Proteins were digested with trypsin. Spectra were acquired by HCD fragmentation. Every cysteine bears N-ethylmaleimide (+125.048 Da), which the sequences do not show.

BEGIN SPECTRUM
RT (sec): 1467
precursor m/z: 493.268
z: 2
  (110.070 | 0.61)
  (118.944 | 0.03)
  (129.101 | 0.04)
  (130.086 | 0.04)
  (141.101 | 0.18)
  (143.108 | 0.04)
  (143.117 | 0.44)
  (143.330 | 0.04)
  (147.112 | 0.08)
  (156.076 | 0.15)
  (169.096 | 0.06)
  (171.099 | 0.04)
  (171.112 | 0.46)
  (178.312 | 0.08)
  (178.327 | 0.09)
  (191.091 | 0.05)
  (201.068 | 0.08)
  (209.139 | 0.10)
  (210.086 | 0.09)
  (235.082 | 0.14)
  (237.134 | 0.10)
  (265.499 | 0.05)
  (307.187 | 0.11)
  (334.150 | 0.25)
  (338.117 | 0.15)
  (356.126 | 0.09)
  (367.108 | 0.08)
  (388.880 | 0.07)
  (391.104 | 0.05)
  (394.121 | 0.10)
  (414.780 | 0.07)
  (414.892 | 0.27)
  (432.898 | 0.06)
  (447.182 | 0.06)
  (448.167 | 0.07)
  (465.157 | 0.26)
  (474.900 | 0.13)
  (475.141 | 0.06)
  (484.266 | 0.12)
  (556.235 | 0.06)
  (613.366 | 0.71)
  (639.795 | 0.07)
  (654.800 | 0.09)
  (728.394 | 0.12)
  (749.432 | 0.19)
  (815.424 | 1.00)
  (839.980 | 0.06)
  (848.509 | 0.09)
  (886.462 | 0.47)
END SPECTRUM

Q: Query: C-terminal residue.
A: Lysine, written K.

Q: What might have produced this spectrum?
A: VASDPQGALK
How sure: confident
Competing matches: none

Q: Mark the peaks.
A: {"815.424": "y(8)", "613.366": "y(6)", "886.462": "y(9)", "171.112": "b(2)", "143.117": "a(2)", "728.394": "y(7)", "484.266": "parent-H2O²⁺", "307.187": "y(6)²⁺", "147.112": "y(1)", "130.086": "y(1)-NH3", "129.101": "y(1)-H2O"}

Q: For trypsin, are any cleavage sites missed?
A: Count: 0.

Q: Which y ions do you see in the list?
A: y1, y6, y7, y8 and y9.